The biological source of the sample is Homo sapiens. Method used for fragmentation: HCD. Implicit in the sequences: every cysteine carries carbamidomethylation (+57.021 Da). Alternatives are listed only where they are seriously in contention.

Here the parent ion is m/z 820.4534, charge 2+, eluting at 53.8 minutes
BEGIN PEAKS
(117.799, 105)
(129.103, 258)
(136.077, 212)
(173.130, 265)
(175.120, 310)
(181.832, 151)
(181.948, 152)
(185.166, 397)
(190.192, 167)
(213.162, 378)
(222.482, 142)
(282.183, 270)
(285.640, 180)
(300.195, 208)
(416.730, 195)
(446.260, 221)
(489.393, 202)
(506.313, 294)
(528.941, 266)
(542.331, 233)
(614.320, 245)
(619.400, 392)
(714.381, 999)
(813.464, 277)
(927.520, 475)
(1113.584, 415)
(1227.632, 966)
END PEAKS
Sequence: LVSINADNGHLFALR - firm
Formula: C73H118N22O21 | Precursor error: +4.9 ppm | Bonds covered: 8 of 14
Ions assigned: y13^2 at 714.381, y11 at 1227.632, y8 at 927.520, y10 at 1113.584, a2 at 185.166, y5 at 619.400, b2 at 213.162, y1 at 175.120, y4 at 506.313, b3-H2O at 282.183, y11^2 at 614.320, b3 at 300.195